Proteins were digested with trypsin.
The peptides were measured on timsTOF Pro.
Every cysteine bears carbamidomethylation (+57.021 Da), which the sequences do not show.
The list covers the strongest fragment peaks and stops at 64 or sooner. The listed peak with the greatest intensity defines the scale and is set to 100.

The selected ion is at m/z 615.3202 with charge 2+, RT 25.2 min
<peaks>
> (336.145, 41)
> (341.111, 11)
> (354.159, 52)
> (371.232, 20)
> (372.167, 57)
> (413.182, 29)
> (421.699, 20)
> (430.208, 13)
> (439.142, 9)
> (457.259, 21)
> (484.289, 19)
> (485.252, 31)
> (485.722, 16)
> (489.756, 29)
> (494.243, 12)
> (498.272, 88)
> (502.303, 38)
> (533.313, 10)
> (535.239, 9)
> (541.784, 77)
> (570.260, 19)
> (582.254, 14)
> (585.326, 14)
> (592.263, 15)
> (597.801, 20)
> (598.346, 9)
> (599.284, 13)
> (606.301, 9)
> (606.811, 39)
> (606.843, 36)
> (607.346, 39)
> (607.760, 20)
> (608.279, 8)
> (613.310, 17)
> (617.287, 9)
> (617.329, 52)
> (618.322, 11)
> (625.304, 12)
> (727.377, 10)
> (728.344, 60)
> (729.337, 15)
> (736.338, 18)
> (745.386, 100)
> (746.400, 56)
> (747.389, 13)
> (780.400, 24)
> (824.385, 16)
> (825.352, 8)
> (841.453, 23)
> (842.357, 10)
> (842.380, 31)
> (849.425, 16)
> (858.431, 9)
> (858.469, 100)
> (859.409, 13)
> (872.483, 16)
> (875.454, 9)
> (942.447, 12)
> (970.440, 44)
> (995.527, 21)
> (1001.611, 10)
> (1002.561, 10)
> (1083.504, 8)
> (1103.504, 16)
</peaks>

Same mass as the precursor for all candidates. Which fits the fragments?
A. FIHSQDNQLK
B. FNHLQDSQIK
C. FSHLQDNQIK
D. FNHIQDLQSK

FSHLQDNQIK, labeled C. In terms of matched b and y ions, the counts are 12 for A, 6 for B, 15 for C and 2 for D.

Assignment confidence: 0.99
Assigned peaks:
* 354.159 = b3-18
* 371.232 = y3-17
* 372.167 = b3
* 413.182 = b7-17^2+
* 421.699 = b7^2+
* 457.259 = a4
* 484.289 = y4-18
* 485.252 = b4
* 485.722 = b8^2+
* 489.756 = y8-17^2+
* 498.272 = y8^2+
* 502.303 = y4
* 541.784 = y9^2+
* 606.811 = p-17^2+
* 613.310 = b5
* 617.329 = y5
* 727.377 = y6-18
* 728.344 = b6
* 745.386 = y6
* 825.352 = b7-17
* 842.380 = b7
* 858.469 = y7
* 942.447 = a8
* 970.440 = b8
* 995.527 = y8